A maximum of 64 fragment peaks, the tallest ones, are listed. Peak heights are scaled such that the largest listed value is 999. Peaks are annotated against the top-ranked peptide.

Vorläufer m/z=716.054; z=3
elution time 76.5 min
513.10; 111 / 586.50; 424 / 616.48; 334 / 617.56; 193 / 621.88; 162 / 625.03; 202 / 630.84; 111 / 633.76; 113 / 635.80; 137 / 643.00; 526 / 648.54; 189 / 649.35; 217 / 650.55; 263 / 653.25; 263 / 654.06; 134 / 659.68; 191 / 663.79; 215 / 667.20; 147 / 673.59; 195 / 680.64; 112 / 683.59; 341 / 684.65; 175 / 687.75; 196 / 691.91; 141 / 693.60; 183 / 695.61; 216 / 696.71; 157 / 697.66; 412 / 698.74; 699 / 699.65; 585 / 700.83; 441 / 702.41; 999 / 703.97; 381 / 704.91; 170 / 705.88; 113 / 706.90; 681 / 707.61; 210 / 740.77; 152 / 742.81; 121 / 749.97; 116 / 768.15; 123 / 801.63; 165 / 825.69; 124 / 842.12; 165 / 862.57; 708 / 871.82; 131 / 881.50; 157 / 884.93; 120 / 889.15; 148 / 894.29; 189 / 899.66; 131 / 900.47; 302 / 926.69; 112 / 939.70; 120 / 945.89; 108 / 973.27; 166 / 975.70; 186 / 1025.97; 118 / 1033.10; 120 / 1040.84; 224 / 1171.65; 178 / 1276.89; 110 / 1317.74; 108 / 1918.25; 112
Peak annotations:
702.41  y7
862.57  y8 +C(+57.02)
975.70  y9 +L
801.63  y15(2+)
1171.65  b11
586.50  b11(2+)
643.00  b12(2+) +L
894.29  b17(2+)
884.93  b17-H2O(2+)
Top hit: ELQSSSLSLLLLC(+57.02)PSSAVNK
Estimated probability: 90%
Mods: carbamidomethylation on C13; Chemical formula: C92H160N24O32S; Calculated mass: 2145.1351 Da; Bond coverage: 5 of 19; Protein match: HECT domain E3 ubiquitin protein ligase 4 (Hectd4, E9Q2E4); Protein's organism: Mus musculus; Residues the ladder does not order: E1-S5, S6-L11, P14-A17, V18-K20

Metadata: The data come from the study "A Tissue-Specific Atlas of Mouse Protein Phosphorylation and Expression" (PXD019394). Origin (species): Mus musculus. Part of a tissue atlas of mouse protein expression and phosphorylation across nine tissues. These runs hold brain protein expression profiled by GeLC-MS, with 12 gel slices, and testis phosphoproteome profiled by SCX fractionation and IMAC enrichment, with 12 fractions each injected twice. Conditions of this sample: run type: fraction series; material: brain; extract: whole proteome, in-gel tryptic digest; fraction: 1. Protein digestion was performed with trypsin. Recorded with CID fragmentation (instrument: LTQ Orbitrap). MS2 resolution: low (0.5 m/z tolerance).